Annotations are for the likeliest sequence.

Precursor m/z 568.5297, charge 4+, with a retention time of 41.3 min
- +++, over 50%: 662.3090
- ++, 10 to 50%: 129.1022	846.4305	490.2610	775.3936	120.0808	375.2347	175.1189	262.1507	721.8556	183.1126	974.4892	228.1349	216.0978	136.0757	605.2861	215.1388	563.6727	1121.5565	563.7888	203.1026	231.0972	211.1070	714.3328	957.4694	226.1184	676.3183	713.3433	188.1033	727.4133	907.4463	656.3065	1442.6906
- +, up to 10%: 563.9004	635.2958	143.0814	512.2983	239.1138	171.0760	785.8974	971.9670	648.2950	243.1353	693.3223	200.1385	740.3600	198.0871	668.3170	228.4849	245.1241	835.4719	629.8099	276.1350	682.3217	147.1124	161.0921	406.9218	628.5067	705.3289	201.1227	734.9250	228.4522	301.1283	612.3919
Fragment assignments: 662.3090 is y6 | 846.4305 is y8 | 490.2610 is y4 | 775.3936 is y7 | 120.0808 is immonium F | 375.2347 is y3 | 175.1189 is y1 | 262.1507 is y2 | 721.8556 is y13²⁺ | 183.1126 is int(IS-H2O) | 974.4892 is y9 | 228.1349 is b2 | 216.0978 is int(NT) | 605.2861 is y5 | 1121.5565 is y10 | 203.1026 is int(TE-CO) | 231.0972 is int(TE) | 211.1070 is b2-NH3 | 957.4694 is y9-NH3 | 713.3433 is b12²⁺ | 188.1033 is int(NT-CO) | 907.4463 is y16²⁺ | 1442.6906 is y13 | 785.8974 is y14²⁺ | 971.9670 is y17²⁺ | 200.1385 is a2 | 198.0871 is int(NT-H2O) | 668.3170 is int(PSHFQA) | 245.1241 is y2-NH3 | 629.8099 is y11²⁺ | 276.1350 is int(FQ) | 201.1227 is int(IS)
Leading candidate: LNTEENKPSHFQALGDDISR (confidence 99%)
PTMs: none; Elemental formula: C96H151N29O35; Monoisotopic mass: 2270.0927 Da; Error: -1.3 ppm; Share of listed intensity explained: 66%; Organism: Homo sapiens; Neutral mass: 2270.090 Da

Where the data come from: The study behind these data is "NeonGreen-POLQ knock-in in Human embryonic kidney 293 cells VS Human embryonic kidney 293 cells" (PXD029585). The sample was sourced from Homo sapiens. Sample details: strain: HEK-293T; material: nuclear extract; extract: mNeonGreen-Trap immunoprecipitation. Proteins were digested with trypsin. The peptide ions were fragmented by HCD; the mass spectrometer was Orbitrap Exploris 480.